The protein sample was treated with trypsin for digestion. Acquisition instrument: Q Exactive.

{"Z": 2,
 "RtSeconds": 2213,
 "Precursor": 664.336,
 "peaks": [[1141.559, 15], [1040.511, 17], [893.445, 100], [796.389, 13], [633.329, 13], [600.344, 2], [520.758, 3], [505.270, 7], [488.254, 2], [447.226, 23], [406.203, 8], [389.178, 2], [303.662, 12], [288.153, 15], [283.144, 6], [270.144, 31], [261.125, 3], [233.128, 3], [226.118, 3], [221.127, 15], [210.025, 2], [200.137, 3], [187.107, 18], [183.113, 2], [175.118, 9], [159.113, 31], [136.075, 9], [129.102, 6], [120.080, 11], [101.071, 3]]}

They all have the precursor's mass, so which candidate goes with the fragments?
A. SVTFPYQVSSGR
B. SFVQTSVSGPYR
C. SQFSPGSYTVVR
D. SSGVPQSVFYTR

Option: A; peptide: SVTFPYQVSSGR.

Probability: 99%
Peak labels:
m/z 175.12: y1
m/z 406.20: y4
m/z 505.27: y5
m/z 633.33: y6
m/z 796.39: y7
m/z 893.45: y8
m/z 447.23: y8++
m/z 1040.51: y9
m/z 520.76: y9++
m/z 1141.56: y10
m/z 187.11: b2
m/z 288.15: b3
m/z 389.18: y4-NH3
m/z 270.14: b3-H2O
m/z 159.11: a2
m/z 233.13: internal PY-CO
m/z 261.13: internal PY
m/z 101.07: immonium Q
m/z 120.08: immonium F
m/z 136.08: immonium Y